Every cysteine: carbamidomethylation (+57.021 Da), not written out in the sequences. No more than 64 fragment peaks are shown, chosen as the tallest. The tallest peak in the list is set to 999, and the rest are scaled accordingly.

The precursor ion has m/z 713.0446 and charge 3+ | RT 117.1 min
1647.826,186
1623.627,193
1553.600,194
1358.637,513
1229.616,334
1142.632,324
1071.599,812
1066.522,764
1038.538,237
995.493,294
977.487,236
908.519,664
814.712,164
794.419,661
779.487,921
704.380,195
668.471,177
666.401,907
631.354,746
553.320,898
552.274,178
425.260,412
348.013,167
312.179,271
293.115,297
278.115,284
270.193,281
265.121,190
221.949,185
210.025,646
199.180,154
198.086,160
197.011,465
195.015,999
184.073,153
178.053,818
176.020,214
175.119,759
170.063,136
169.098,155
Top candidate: RIPTYYNSAYELIQLHR
Probability correct: 0.99
Not ruled out: none
PTMs: none | Elemental formula: C98H149N27O27 | Calculated monoisotopic mass: 2136.1116 Da | Mass error: +0.2 ppm | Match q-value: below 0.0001 | Protein: Uncharacterized protein (LtaPh_2702300, A0A640KIW7) | Residues: 22-38 | Order not fixed by the main ion series: R1-I2, P3-Y5, N7-S8
Marked peaks: 175.12: y1; 270.19: b2; 278.12: int. YN; 293.12: int. YE; 312.18: y2; 425.26: y3; 553.32: y4; 631.35: b5; 666.40: y5; 779.49: y6; 794.42: b6; 908.52: y7; 977.49: b8-H2O; 995.49: b8; 1038.54: a9; 1066.52: b9; 1071.60: y8; 1142.63: y9; 1229.62: b10; 1358.64: b11

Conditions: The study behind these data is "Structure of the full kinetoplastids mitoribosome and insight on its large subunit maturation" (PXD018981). Organisms in this study: Leishmania tarentolae and Trypanosoma cruzi cruzi. Cleaved with trypsin. Instrument and fragmentation method: Q Exactive, HCD.